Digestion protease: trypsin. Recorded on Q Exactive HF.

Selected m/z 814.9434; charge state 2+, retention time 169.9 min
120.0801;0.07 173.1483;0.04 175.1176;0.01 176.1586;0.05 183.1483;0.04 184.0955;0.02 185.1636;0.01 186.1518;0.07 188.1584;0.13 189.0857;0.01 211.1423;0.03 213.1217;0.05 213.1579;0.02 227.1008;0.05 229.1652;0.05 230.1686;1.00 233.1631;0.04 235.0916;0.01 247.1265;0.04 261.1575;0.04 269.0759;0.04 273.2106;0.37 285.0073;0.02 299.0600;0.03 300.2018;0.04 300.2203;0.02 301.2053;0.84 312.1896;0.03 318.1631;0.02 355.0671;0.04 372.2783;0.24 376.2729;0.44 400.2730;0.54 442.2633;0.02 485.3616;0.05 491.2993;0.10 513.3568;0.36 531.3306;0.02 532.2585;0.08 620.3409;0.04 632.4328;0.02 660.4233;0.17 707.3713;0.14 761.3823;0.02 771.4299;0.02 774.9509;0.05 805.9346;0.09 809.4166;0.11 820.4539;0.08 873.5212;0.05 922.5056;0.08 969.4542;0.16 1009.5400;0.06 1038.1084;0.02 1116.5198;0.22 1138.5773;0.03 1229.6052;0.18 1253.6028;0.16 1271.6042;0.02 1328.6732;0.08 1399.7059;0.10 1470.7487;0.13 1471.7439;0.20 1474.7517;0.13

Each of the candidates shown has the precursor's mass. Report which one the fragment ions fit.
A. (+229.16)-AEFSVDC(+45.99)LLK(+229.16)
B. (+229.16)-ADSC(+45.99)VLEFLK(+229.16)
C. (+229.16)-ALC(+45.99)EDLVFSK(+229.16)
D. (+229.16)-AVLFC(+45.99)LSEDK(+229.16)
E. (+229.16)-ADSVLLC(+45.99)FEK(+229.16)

Option D.

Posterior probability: 0.99
Peaks accounted for:
376.27	y1
491.30	y2
620.34	y3
707.37	y4
820.45	y5
969.45	y6
1116.52	y7
1229.61	y8
1328.67	y9
301.21	b1
400.27	b2
513.36	b3
660.42	b4
809.42	b5
922.51	b6
1009.54	b7
1138.58	b8
1253.60	b9
273.21	a1
372.28	a2
485.36	a3
632.43	a4
805.93	precursor-H2O++
185.16	internal-VL-CO
213.16	internal-VL
233.16	internal-LF-CO
261.16	internal-LF
120.08	F immonium
230.17	cleaved tag